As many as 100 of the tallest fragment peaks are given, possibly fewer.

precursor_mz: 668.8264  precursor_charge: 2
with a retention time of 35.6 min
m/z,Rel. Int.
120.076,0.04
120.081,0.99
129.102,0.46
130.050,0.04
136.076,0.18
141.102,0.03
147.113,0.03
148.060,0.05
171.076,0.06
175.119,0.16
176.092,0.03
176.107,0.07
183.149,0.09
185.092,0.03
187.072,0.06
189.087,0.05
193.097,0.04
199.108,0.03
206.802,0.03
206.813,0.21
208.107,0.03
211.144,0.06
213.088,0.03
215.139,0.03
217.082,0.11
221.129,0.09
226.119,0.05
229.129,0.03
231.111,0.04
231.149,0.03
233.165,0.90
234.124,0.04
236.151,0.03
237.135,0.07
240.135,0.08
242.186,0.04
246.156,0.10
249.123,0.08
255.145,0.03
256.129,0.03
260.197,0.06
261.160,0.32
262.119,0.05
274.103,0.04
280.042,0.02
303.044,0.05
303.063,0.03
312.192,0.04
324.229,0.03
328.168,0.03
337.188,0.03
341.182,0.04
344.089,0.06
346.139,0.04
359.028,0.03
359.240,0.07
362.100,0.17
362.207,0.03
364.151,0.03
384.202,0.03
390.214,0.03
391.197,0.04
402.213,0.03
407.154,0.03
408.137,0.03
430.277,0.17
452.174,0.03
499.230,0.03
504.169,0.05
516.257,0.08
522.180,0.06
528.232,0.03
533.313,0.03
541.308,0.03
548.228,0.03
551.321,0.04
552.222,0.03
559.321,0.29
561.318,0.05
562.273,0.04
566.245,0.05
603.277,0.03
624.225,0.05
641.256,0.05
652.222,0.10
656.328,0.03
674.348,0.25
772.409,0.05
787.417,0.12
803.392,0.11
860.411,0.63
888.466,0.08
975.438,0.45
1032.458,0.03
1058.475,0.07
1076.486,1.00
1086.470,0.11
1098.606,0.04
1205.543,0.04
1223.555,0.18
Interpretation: IFTDGEDEALAR
Certainty: 99%
Mods: none | Elemental formula: C57H89N15O22 | Theoretical neutral mass: 1335.6307 Da | Error: +5.7 ppm | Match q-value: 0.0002 | Neutral mass: 1335.638 Da | Cleavage: one end was not made by the enzyme | Residues whose order the peaks leave open: none
What each peak is: 120.081 (immonium F), 175.119 (y1), 187.072 (internal GE), 189.087 (internal TD-CO), 217.082 (internal TD), 221.129 (internal FT-CO), 229.129 (y2-NH3), 231.111 (internal FT-H2O), 233.165 (a2), 246.156 (y2), 249.123 (internal FT), 261.160 (b2), 274.103 (internal TDG), 346.139 (internal FTD-H2O), 359.240 (y3), 362.207 (b3), 364.151 (internal FTD), 430.277 (y4), 541.308 (y5-H2O), 559.321 (y5), 603.277 (y11-H2O^2), 674.348 (y6), 803.392 (y7), 860.411 (y8), 975.438 (y9), 1058.475 (y10-H2O), 1076.486 (y10), 1205.543 (y11-H2O), 1223.555 (y11)

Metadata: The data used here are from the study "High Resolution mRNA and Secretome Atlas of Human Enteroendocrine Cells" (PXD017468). The biological source of the sample is Homo sapiens. Conditioned medium collected 24 h after 10 µM forskolin stimulation; 10 kDa filtrate peptides desalted by C18 and SCX STAGE tips; nano-LC on Poroshell C18 (95 min gradient), Orbitrap HF-X, data-dependent top-15 HCD. Sample details: material: organoid conditioned medium; treatment: forskolin; dose: 10 µM; time: 24 h secretion after 5 days differentiation; extract: 10 kDa filtrate, endogenous peptides. Proteins were proteolysed with trypsin. Fragmentation by HCD.